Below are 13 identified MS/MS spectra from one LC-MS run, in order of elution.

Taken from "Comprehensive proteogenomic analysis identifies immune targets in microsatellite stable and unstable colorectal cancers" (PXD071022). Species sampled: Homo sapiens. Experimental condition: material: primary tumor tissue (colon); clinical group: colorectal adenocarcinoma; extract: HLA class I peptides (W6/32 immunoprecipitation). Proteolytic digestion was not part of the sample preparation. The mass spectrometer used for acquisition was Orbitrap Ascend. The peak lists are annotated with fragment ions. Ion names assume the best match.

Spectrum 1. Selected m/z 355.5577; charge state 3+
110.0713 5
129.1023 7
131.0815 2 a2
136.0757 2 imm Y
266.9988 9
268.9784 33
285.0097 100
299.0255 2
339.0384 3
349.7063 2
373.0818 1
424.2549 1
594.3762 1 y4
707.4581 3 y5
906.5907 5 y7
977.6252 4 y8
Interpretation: SAAKLKRKY, probability 90%
Error: +1.0 ppm

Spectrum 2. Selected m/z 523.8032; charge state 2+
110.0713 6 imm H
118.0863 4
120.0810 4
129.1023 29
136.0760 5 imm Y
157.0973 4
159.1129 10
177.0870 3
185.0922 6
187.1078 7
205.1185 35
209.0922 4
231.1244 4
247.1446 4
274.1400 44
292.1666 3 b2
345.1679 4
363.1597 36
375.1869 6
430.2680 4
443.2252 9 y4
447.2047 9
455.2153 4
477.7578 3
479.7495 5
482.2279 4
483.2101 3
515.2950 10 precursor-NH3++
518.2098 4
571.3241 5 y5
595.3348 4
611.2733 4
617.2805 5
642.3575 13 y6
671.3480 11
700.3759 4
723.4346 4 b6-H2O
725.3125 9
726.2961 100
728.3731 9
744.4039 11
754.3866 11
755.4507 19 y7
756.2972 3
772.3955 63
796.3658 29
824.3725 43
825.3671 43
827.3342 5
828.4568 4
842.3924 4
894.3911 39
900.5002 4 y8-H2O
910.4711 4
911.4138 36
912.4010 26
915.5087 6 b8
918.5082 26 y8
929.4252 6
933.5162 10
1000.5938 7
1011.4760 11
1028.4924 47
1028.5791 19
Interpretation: KYLAKHSSI, probability 90%
Error: -0.2 ppm
Source protein: 55 kDa erythrocyte membrane protein (MPP1, Q00013)

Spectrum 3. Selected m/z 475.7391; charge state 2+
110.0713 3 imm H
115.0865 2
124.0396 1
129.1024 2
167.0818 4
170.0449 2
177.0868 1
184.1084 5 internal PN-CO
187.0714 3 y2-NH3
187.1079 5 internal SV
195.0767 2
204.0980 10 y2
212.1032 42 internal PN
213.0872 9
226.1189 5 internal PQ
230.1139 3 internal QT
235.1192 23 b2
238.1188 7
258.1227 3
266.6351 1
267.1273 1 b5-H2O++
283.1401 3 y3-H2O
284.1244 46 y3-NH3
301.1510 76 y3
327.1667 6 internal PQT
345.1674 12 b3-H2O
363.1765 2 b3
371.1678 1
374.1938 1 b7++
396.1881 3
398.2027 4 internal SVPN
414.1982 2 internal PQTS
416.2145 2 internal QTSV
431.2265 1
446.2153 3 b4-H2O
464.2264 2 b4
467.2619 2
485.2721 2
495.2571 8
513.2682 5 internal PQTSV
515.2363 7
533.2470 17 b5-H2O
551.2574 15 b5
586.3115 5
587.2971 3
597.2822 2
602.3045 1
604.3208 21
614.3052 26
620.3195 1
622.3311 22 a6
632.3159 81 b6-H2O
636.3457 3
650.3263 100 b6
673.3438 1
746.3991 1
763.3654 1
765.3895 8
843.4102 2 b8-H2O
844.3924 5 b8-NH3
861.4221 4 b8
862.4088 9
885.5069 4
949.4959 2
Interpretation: HPQTSVPNA, probability 99%
Error: +2.0 ppm
Source protein: CREB-regulated transcription coactivator 3 (CRTC3, Q6UUV7)

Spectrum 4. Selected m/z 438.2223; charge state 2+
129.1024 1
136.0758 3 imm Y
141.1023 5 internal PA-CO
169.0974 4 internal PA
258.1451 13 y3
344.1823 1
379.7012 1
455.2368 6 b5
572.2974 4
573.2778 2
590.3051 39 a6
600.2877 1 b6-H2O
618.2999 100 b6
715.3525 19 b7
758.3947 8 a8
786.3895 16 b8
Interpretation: RPGGSYPAA, probability 99%
Error: +0.4 ppm
Source protein: Latent-transforming growth factor beta-binding protein 2 (LTBP2, Q14767)

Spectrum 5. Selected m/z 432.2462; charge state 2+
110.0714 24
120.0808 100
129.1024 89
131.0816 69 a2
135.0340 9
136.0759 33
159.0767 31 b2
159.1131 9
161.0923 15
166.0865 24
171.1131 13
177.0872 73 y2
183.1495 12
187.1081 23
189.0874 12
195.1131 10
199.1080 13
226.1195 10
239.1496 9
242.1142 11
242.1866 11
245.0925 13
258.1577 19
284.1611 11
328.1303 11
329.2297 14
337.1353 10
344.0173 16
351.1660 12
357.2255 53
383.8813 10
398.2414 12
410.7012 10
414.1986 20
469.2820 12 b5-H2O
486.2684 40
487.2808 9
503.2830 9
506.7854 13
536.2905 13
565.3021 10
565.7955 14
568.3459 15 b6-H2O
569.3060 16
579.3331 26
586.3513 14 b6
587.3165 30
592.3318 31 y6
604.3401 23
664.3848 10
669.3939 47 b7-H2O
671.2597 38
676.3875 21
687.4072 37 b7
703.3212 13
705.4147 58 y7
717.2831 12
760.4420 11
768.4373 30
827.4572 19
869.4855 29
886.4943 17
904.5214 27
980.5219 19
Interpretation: SALKSVTSA, probability 99%
Error: +2.1 ppm
Source protein: FMR1-interacting protein NUFIP2 (NUFIP2, Q7Z417)

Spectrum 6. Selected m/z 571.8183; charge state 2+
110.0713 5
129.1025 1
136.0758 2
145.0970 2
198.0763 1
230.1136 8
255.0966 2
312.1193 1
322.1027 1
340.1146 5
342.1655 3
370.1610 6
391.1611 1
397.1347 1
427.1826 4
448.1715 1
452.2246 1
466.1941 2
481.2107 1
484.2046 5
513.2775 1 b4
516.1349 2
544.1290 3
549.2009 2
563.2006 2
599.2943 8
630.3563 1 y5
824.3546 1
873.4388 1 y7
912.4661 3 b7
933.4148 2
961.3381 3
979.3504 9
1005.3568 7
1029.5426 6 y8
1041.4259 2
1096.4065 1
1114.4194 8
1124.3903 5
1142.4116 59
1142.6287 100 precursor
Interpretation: IRQDNERVL, probability 85%; LRQDRNLVE, probability 5%
Error: +1.5 ppm
Source protein: Major vault protein (MVP, Q14764)

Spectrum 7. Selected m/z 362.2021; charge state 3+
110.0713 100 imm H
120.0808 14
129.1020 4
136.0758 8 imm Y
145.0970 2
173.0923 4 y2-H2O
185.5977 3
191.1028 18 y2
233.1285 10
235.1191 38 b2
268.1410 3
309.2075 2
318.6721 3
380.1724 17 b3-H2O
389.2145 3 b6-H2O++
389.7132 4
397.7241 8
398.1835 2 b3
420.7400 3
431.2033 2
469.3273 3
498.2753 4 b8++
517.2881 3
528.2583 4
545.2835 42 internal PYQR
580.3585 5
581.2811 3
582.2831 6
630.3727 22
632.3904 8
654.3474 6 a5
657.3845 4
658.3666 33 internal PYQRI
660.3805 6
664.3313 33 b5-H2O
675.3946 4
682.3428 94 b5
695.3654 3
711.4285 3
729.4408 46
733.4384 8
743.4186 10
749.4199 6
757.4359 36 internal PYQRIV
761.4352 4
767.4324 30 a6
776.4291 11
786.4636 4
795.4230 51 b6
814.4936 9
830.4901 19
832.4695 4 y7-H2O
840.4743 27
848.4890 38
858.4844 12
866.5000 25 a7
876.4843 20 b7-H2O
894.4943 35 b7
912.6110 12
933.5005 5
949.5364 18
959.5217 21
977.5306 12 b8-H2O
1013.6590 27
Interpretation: HPYQRIVTA, probability 99%
Error: +1.8 ppm
Source protein: KH domain-containing RNA-binding protein QKI (QKI, Q96PU8)

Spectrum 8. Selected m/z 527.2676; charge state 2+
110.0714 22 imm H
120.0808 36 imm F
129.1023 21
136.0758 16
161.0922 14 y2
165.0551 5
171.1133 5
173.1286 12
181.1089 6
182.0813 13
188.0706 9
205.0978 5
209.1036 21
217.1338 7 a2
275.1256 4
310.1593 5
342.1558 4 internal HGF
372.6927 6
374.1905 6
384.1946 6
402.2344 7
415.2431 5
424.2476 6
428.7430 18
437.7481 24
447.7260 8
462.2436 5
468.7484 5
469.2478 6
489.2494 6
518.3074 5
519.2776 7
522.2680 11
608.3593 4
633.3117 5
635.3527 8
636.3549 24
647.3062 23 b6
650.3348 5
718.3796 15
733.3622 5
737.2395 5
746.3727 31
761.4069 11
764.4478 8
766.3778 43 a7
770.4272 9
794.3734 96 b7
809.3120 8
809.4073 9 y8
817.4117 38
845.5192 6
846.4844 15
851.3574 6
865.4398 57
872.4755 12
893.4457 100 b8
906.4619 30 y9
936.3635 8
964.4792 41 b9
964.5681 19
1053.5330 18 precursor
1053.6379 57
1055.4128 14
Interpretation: FPAHHGFVAA, probability 99%
Error: +1.4 ppm
Source protein: Telomerase protein component 1 (TEP1, Q99973)

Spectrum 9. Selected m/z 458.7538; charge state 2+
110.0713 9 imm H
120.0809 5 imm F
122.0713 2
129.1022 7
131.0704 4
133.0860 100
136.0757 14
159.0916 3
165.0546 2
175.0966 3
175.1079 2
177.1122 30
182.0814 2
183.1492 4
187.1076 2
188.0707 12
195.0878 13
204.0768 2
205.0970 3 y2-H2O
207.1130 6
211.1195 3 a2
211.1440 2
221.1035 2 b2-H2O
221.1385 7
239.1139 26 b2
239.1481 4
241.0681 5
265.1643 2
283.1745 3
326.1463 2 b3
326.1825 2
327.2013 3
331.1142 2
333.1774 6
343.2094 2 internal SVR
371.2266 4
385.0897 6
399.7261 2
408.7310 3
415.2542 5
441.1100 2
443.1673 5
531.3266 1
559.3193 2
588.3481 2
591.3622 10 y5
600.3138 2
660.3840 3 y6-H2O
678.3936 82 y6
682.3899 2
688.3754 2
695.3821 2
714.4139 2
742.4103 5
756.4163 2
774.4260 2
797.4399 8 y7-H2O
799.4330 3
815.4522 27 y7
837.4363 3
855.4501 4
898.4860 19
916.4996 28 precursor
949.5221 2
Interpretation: THSVRIGF, probability 90%
Error: +0.4 ppm
Source protein: Integrin beta-7 (ITGB7, P26010)

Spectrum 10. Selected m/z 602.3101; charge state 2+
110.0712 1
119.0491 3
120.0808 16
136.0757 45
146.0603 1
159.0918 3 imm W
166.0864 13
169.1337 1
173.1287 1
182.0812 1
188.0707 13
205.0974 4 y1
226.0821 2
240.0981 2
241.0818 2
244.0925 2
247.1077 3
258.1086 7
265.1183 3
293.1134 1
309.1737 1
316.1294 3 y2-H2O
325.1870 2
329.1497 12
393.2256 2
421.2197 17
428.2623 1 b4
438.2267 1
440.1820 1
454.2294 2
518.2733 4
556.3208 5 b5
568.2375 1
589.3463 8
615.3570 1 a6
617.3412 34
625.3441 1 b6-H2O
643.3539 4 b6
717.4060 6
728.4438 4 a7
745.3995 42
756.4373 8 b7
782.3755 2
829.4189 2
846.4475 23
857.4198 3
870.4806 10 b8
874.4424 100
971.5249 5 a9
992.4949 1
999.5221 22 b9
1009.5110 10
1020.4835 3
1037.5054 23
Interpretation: RSALQSINEW, probability 90%
Error: +1.0 ppm
Source protein: Serpin H1 (SERPINH1, P50454)
Probably mixed in: RTYPVQEYF, charge 2, m/z 601.80; its peaks: y1 (166.0864), y2 (329.1497), b3 (421.2197), b4 (518.2733), b5 (617.3412), b6 (745.3995), y6 (782.3755), b7 (874.4424), b8 (1037.5054)

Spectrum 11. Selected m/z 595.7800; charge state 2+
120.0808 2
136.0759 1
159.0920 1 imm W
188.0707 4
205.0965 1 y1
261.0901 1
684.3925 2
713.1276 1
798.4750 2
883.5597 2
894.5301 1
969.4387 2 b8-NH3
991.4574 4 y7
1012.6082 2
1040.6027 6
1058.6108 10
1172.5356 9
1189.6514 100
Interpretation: QAAWRNMQW, probability 90%
Error: +0.3 ppm
Source protein: Serine-protein kinase ATM (ATM, Q13315)

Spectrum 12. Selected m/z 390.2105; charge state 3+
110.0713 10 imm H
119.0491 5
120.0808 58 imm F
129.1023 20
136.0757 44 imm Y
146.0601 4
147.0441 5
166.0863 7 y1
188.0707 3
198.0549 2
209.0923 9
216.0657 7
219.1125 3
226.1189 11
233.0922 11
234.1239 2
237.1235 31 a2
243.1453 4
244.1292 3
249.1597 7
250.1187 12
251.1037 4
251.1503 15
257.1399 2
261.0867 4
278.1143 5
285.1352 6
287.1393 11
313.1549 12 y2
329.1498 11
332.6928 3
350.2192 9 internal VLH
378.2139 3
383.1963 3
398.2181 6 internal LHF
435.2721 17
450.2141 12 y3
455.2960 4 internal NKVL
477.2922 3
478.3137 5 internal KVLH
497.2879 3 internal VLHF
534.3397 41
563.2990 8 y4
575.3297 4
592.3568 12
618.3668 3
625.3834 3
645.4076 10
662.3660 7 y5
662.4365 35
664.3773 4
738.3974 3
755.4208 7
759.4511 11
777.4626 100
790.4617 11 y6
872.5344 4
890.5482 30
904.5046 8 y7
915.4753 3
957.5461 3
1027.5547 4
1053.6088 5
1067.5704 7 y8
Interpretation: TYNKVLHFF, probability 99%
Error: +1.7 ppm
Source protein: Protein transport protein Sec24D (SEC24D, O94855)
Probably mixed in: NYIDKVRFL, charge 3, m/z 389.89; its peaks: b2 (278.1143), y3 (435.2721), y4 (534.3397), y5 (662.4365), y6 (777.4626), y7 (890.5482), y8 (1053.6088)

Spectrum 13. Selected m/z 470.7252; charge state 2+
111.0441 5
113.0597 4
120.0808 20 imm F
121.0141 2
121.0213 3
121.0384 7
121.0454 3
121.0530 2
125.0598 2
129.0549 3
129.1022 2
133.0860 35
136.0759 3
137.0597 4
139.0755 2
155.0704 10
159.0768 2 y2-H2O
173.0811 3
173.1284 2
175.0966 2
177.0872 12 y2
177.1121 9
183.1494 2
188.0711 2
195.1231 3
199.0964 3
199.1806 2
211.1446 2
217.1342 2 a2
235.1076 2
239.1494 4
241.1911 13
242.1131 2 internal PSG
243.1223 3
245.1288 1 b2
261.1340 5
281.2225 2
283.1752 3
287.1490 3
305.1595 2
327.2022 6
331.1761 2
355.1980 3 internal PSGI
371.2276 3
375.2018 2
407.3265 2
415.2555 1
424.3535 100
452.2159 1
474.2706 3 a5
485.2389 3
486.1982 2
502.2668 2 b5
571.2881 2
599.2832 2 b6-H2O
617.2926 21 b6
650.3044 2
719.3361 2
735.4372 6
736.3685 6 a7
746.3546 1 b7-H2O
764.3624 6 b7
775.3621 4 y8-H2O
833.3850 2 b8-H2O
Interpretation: FPSGIDFSA, probability 95%
Error: +2.2 ppm
Source protein: YTH domain-containing family protein 2 (YTHDF2, Q9Y5A9)